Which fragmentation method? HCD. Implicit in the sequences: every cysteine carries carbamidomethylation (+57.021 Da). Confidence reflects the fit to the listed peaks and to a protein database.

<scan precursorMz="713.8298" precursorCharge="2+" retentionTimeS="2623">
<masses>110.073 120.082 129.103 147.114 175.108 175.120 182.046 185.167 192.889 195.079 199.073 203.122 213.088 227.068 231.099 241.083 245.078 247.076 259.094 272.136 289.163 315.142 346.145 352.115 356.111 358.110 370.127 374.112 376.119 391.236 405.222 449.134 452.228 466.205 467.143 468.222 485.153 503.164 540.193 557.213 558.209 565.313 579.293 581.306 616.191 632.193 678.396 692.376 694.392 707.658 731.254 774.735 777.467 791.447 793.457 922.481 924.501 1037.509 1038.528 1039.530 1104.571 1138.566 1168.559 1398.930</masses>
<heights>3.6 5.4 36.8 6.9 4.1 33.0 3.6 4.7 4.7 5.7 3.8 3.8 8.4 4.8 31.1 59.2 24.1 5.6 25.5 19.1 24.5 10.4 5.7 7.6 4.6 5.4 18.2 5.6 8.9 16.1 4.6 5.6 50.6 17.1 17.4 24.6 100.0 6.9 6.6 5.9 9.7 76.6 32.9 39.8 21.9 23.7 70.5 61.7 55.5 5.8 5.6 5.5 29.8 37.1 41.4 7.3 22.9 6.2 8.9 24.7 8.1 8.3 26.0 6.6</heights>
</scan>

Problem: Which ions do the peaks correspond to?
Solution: y1 (175.120), int(ED-18) (227.068), a2 (231.099), b2-18 (241.083), int(ED) (245.078), b2 (259.094), y2-17 (272.136), y2 (289.163), b3-18 (370.127), y3 (452.228), b4-18 (485.153), b4 (503.164), y4 (565.313), b5-18 (632.193), y5 (678.396), b6-18 (731.254), y6 (777.467), y7 (924.501), y8 (1039.530), y9-64 (1104.571)

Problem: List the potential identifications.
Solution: EEEDM[Oxidation]VIIYNR
Est. probability: 0.90

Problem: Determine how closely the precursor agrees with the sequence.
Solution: Calculation gives m/z 713.8296, hence an error of +0.3 ppm.

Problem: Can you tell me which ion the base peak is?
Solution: The signal at m/z 485.153 corresponds to b4-18, namely the first 4 residues (EEED), charge 1+ after loss of water.

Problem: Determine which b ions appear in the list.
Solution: b2 and b4.